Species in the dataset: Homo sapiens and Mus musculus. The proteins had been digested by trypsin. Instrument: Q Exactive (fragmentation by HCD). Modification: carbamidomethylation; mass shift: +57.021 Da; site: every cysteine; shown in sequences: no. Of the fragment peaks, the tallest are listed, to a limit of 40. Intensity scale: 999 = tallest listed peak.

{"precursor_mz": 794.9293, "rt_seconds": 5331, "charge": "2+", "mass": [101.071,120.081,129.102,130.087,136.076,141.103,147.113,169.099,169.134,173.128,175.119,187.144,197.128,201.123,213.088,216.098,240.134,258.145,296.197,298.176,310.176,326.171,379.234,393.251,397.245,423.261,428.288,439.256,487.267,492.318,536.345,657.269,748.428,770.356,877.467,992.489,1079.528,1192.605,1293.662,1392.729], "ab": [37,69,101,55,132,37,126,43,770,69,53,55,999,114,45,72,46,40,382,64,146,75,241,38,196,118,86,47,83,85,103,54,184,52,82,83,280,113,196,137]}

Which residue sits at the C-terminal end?
It is lysine (K).

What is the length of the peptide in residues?
14 amino acid residues.

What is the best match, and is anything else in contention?
PVVTISDEPDILYK 99%

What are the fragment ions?
y1 +K: 147.113
y2 +Y: 310.176
y3 +L: 423.261
y4 +I: 536.345
y6 +PD: 748.428
y7 +E: 877.467
y8 +D: 992.489
y9 +S: 1079.528
y10 +I: 1192.605
y11 +T: 1293.662
y12 +V: 1392.729
b2 +PV: 197.128
b3 +V: 296.197
b4 +T: 397.245
y1-H2O: 129.102
y1-NH3: 130.087
b4-H2O: 379.234
b5-H2O: 492.318
a2: 169.134
int VT-CO: 173.128
int VT: 201.123
int PD: 213.088
int PDI: 326.171
int PDIL: 439.256
immonium Y: 136.076